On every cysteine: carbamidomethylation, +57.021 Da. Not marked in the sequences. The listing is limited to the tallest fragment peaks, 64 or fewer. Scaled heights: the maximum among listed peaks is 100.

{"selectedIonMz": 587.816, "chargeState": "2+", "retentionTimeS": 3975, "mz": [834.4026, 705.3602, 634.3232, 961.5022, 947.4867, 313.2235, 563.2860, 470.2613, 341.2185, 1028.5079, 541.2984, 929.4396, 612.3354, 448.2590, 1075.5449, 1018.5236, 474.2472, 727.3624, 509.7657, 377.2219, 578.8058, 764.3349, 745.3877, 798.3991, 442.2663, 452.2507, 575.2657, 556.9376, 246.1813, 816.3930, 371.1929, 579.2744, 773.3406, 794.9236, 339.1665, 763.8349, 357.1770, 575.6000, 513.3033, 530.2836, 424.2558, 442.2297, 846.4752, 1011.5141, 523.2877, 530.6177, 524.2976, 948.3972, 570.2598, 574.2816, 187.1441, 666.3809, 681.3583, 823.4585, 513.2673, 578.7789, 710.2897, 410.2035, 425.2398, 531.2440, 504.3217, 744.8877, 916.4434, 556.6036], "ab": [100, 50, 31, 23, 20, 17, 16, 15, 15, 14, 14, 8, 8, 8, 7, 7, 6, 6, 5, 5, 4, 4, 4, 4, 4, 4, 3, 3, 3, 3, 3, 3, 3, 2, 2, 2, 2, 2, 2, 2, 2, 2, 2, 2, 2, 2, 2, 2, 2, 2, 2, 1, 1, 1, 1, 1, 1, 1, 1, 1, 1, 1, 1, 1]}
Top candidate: VGAIEAADAMVK 0.90
Mods: none
Formula: C50H87N13O17S
Calculated monoisotopic mass: 1173.6064 Da
Explained intensity: 81%
Backbone bonds with an ion: 11 of 11
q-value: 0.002
Neutral mass: 1173.617 Da
Order taken from the database: none
Annotated peaks: 246.1813 y2; 313.2235 a4; 341.2185 b4; 371.1929 GAIE internal; 377.2219 y3; 442.2663 a5; 448.2590 y4; 452.2507 b5-H2O; 470.2613 b5; 474.2472 y9^2; 509.7657 y10^2; 513.3033 a6; 523.2877 b6-H2O; 541.2984 b6; 563.2860 y5; 578.8058 precursor-H2O^2; 612.3354 b7; 634.3232 y6; 705.3602 y7; 727.3624 b8; 798.3991 b9; 816.3930 y8-H2O; 834.4026 y8; 929.4396 b10; 947.4867 y9; 1018.5236 y10; 1028.5079 b11; 1075.5449 y11

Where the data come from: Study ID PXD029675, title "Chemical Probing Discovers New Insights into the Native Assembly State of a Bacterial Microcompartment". Sample source (organism): Salmonella enterica subsp. enterica serovar Typhimurium str. LT2. The sample: strain: LT2; treatment: DSSO cross-linker. The protein sample was treated with trypsin for digestion. Instrument and fragmentation method: Orbitrap Fusion Lumos, CID.